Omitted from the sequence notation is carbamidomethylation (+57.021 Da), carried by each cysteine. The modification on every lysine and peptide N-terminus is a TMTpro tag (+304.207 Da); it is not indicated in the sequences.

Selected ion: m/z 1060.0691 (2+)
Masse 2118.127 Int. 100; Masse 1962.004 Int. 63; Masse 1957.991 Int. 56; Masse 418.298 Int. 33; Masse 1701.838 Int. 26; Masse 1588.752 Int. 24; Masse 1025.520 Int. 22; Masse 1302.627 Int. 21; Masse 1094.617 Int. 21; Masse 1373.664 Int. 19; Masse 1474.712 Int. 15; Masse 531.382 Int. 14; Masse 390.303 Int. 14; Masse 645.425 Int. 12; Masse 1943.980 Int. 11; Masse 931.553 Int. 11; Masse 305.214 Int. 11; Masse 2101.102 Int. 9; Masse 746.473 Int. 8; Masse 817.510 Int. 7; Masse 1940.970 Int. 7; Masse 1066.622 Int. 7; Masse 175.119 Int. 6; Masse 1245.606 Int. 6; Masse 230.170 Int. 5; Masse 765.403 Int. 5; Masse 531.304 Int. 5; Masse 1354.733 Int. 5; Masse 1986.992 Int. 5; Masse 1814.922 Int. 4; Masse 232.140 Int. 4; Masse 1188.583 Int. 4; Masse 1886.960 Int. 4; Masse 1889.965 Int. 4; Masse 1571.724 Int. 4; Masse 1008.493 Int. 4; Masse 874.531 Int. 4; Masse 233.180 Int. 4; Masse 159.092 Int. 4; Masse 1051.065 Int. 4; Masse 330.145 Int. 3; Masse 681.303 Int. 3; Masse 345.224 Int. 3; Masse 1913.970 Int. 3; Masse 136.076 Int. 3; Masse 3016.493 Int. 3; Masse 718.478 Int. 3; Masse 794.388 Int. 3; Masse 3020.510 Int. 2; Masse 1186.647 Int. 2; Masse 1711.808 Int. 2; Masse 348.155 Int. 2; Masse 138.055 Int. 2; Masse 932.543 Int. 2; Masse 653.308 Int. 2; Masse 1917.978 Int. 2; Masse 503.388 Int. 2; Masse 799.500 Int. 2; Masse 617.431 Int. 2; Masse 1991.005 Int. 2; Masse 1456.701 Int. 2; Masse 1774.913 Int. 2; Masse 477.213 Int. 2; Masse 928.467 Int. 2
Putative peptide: LLNTAGGYPYSFWIGR, probability 0.99
Modified residues: only the fixed ones; Calculated mass: 2118.1223 Da; Intensity explained: 54%; Bond coverage: 14 of 15; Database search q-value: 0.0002; From protein: Contactin-associated protein 1 (Cntnap1, P97846); Position in protein: 683-698; Protein's organism: Rattus norvegicus; Measured neutral mass: 2118.124 Da; Stretches of unproven order: S11-F12
Matched peaks: {"y1": 175.119, "y2": 232.140, "y3": 345.224, "y4": 531.304, "y6": 765.403, "y7": 928.467, "y8": 1025.520, "y9": 1188.583, "y10": 1245.606, "y11": 1302.627, "y12": 1373.664, "y13": 1474.712, "y14": 1588.752, "y15": 1701.838, "b1": 418.298, "b2": 531.382, "b3": 645.425, "b4": 746.473, "b5": 817.510, "b6": 874.531, "b7": 931.553, "b8": 1094.617, "b10": 1354.733, "b13": 1774.913, "y8-NH3": 1008.493, "y13-H2O": 1456.701, "y14-NH3": 1571.724, "b5-H2O": 799.500, "a1": 390.303, "a2": 503.388, "a3": 617.431, "a4": 718.478, "a8": 1066.622, "precursor-H2O 2+": 1051.065, "int PYS-H2O": 330.145, "int PYS": 348.155, "int PYSFW": 681.303, "int PYSFWI": 794.388, "Y immonium": 136.076, "W immonium": 159.092, "whole tag": 305.214}

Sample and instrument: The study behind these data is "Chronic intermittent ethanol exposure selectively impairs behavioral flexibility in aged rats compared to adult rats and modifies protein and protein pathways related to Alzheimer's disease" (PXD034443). The sample under study is from Rattus norvegicus. Sample details: material: hippocampus; time: aged (70 weeks old at start); tmt mix: ethanol gavage and water gavage rats; fraction: 24. Cleaved with trypsin. The measurements were made on Q Exactive HF.